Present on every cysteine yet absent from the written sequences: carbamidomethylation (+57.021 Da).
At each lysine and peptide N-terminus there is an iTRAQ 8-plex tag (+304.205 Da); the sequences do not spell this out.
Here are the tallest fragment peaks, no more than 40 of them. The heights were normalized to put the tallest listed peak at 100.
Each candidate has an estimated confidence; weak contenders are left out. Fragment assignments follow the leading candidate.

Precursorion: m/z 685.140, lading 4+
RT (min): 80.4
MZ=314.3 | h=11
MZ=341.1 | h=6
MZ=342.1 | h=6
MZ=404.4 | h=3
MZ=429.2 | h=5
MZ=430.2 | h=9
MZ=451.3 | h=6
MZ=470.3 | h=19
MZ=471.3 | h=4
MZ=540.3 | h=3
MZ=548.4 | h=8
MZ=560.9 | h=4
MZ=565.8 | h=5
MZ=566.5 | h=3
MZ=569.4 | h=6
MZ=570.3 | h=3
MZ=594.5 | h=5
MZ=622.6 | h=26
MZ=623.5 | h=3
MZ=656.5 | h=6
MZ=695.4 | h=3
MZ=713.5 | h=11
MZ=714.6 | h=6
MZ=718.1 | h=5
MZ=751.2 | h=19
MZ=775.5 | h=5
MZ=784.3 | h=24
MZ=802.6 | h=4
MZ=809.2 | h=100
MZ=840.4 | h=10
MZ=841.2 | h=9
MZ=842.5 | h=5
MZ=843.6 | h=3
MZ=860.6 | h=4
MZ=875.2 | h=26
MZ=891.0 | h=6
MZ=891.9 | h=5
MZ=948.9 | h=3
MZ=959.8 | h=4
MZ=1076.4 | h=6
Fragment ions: y3 +PTP (314.3), y4 +R (470.3), y5 +V (569.4), y6 +S (656.5), y7 +G (713.5), y8 +E (842.5), b8++ (622.6), b11++ +LPL (784.3), b12++ +L (840.4), b19+++ (809.2), b21+++ +PT (875.2), y7-H2O (695.4), y4 iso1 (471.3), y5 iso1 (570.3), y7 iso1 (714.6), y8 iso1 (843.6)
Suggested sequence: ERLQELGLLPLLTDEGSVRPTP
Probability correct: 99%
Theoretical neutral mass: 2736.5328 Da
Intensity explained: 66%
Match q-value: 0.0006
Protein match: Single-strand selective monofunctional uracil-DNA glycosylase (Smug1, Q811Q1)
Precursor neutral mass: 2736.531 Da
Stretches of unproven order: E1-L8, L9-L11, T13-D14, P20-T21

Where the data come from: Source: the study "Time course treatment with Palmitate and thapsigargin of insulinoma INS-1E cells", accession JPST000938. Organism: Rattus rattus. Conditions of this sample: material: INS-1E insulinoma cells; strain: INS-1E. Digest: trypsin. These are CID spectra acquired on LTQ Orbitrap Velos. The fragment scans are low resolution (about ±0.5 m/z).